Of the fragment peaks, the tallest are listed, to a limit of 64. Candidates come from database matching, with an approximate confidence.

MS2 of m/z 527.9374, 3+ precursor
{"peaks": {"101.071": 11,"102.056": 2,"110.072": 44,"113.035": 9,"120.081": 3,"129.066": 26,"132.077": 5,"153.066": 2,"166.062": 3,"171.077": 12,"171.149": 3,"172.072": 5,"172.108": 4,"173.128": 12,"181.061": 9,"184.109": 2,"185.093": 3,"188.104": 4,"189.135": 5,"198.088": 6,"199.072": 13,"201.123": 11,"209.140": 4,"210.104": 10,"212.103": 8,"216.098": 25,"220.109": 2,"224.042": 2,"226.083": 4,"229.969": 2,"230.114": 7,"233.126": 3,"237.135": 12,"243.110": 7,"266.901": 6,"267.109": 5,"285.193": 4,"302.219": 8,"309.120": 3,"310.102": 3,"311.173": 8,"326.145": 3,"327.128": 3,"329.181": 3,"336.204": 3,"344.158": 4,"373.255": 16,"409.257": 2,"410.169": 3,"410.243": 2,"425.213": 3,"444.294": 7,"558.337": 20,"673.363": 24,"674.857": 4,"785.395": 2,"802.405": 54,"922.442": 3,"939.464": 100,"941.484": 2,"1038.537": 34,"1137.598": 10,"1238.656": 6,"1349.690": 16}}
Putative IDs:
- TNQTVVHEDNAAIR[+14.0157] (very likely)
Molecular formula: C65H108N22O24; Calculated mass: 1580.7907 Da; Precursor mass error: -0.2 ppm; Matched intensity: 80%; Bonds covered: 12 of 13; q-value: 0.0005; Precursor neutral mass: 1580.790 Da; Order not fixed by the main ion series: T1-N2
Peak assignments:
101.071: Q immonium
102.056: E immonium
110.072: H immonium
172.108: y1-NH3
173.128: TV-CO internal
188.104: a2
189.135: y1
198.088: b2-H2O
199.072: b2-NH3
201.123: TV internal
209.140: VH-CO internal
212.103: QT-H2O internal
216.098: b2
230.114: QT internal
237.135: VH internal
243.110: NQ internal
267.109: HE internal
285.193: y2-NH3
302.219: y2
311.173: QTV-H2O internal
326.145: b3-H2O
327.128: b3-NH3
329.181: QTV internal
336.204: VVH internal
344.158: b3
373.255: y3
444.294: y4
558.337: y5
673.363: y6
674.857: y12-H2O^2+
802.405: y7
922.442: y8-NH3
939.464: y8
1038.537: y9
1137.598: y10
1238.656: y11
1349.690: y12-NH3

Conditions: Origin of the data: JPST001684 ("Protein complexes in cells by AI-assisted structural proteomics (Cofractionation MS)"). The sample comes from Bacillus subtilis subsp. subtilis str. 168. Recorded for this sample: strain: 168. The enzyme used for digestion was trypsin. The spectra were recorded on Q Exactive.